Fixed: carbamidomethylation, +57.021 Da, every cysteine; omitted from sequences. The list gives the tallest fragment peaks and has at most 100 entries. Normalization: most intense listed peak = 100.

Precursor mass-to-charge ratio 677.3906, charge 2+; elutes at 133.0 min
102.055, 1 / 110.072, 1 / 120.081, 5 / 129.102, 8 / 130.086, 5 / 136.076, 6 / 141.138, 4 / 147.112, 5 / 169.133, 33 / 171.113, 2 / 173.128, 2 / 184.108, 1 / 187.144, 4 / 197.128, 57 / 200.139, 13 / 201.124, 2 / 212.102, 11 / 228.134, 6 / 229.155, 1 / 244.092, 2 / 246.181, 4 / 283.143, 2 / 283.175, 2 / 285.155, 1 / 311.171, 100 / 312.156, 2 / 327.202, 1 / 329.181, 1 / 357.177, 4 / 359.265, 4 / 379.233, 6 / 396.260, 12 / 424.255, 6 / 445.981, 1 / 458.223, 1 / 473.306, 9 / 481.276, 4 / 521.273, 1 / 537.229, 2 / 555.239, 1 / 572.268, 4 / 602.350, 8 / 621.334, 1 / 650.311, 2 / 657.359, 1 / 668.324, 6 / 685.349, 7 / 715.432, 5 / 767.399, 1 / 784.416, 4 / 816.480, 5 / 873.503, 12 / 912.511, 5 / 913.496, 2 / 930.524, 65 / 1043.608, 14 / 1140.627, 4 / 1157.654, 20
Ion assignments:
147.11: y_1 +K
246.18: y_2 +V
359.27: y_3 +I
473.31: y_4 +N
602.35: y_5 +E
715.43: y_6 +I
816.48: y_7 +T
873.50: y_8 +G
930.52: y_9 +G
1043.61: y_10 +I
1157.65: y_11 +N
197.13: b_2 +[Delta:H(2)C(2)]-VA
311.17: b_3 +N
424.26: b_4 +I
481.28: b_5 +G
129.10: y_1-H2O
130.09: y_1-NH3
229.16: y_2-NH3
912.51: y_9-H2O
913.50: y_9-NH3
1140.63: y_11-NH3
521.27: b_6-NH3
621.33: b_7-H2O
169.13: a_2
283.18: a_3
396.26: a_4
171.11: internal IG
200.14: internal NI-CO
228.13: internal NI
244.09: internal EN
285.16: internal NIG
327.20: internal NIV
329.18: internal IGGT
357.18: internal IEN
458.22: internal TIEN
102.06: imm. E
Sequence: [Delta:H(2)C(2)]-VANIGGTIENIVK
Confidence: 85%
Error: +0.2 ppm | Share of listed intensity explained: 85% | Bond coverage: 11 of 12 | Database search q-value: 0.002 | From protein: ATP-citrate synthase (ATP-citrate (Pro-S-)-lyase) (NAMH_0714, B9L917) | Order not fixed by the main ion series: V1-A2

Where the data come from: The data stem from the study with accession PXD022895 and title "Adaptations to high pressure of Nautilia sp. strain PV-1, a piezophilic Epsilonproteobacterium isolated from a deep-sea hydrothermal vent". The sample was taken from Nautilia sp. PV-1. Cells lysed in Laemmli buffer with sonication and urea, SDS-PAGE gel bands trypsin-digested, peptides desalted on a precolumn and separated on a 75 µm nano column; label-free spectral counting on Q Exactive HF with nanoelectrospray. Experimental condition: strain: PV-1; material: cells; genome: NZ_CP026530. The digestion used trypsin. Spectra were acquired on Q Exactive HF.